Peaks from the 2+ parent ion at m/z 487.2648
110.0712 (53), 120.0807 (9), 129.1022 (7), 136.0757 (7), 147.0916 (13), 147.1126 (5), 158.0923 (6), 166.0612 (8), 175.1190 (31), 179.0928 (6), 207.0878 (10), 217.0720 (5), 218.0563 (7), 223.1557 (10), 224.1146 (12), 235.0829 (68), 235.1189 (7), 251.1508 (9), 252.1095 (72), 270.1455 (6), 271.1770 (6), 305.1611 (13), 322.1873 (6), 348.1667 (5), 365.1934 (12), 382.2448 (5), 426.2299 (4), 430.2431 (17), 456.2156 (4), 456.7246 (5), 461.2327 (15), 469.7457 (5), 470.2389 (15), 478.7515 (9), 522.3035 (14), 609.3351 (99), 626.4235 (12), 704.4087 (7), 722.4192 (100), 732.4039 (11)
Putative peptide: NHLSSIFR
Chance of being right: 99%
Modifications: none
Chemical formula: C43H68N14O12
Theoretical neutral mass: 972.5141 Da
Precursor error: +1.0 ppm
Intensity explained: 77%
Protein: Stage 0 sporulation protein A homolog (GQ588_07480, A0A857DJ37)
Neutral mass: 972.515 Da
Residues whose order the peaks leave open: S5-I6
Fragment assignments:
- 175.12: y1 +R
- 322.19: y2 +F
- 522.30: y4 +SI
- 609.34: y5 +S
- 722.42: y6 +L
- 430.24: y7++ +H
- 252.11: b2 +NH
- 365.19: b3 +L
- 158.09: y1-NH3
- 305.16: y2-NH3
- 704.41: y6-H2O
- 235.08: b2-NH3
- 348.17: b3-NH3
- 224.11: a2
- 478.75: p-NH3++
- 223.16: HL-CO internal
- 251.15: HL internal
- 110.07: H immonium
- 120.08: F immonium

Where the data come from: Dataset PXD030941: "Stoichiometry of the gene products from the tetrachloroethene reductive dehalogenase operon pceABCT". Sampled organism(s): Dehalobacter restrictus. The proteins were cleaved with trypsin. Note that the data were acquired on Orbitrap Exploris 480 with HCD fragmentation.